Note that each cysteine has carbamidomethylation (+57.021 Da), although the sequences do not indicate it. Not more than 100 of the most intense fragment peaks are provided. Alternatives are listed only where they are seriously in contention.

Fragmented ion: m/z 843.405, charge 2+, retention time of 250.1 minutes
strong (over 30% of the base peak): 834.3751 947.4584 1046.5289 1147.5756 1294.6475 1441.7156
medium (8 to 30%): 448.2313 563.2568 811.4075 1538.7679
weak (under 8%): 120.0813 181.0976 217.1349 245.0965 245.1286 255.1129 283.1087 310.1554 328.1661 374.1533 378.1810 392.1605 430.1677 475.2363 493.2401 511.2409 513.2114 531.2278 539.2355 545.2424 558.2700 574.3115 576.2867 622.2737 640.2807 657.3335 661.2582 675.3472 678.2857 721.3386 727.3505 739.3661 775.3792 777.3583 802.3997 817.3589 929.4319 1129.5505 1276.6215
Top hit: M(ox)PFFTVLGVDDWSR - 99%
PTMs: oxidation on M1 | Calculated mass: 1684.7919 Da | Explained intensity: 91% | Bonds covered: 11 of 13 | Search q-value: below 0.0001 | Protein: acid phosphatase (BN1205_070530, A0A0F7VDV9) | Position in protein: 122-135 | Observed mass: 1684.795 Da | Order not fixed by the main ion series: W12-R14
Fragment annotation: y3 at 448.2313, y4 at 563.2568, y5 at 678.2857, y6 at 777.3583, y7 at 834.3751, y8 at 947.4584, y9 at 1046.5289, y10 at 1147.5756, y11 at 1294.6475, y12 at 1441.7156, y13 at 1538.7679, b2 at 245.0965, b3 at 392.1605, b4 at 539.2355, b5 at 640.2807, y4-18 at 545.2424, y5-17 at 661.2582, b2-64 at 181.0976, b3-64 at 328.1661, b3-18 at 374.1533, b4-64 at 475.2363, b5-64 at 576.2867, b5-18 at 622.2737, b6-64 at 675.3472, b6-18 at 721.3386, a4 at 511.2409, precursor-64^2+ at 811.4075, internal PF-28 at 217.1349, internal PF at 245.1286, F immonium at 120.0813

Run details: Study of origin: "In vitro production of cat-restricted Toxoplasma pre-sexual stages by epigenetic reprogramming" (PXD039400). Organisms in this study: Homo sapiens and Toxoplasma gondii RH. The sample: strain: RH AP2XII-1 mAID / AP2XI-2 mAID; material: infected human foreskin fibroblast cells; genotype: AP2XII-1 and AP2XI-2 conditional double knockdown (auxin-inducible degron); treatment: indole-3-acetic acid (AP2 depletion); time: 48 h; medium: DMEM with 10% fetal bovine serum. The protease here was trypsin. MS/MS acquired on Q Exactive HF.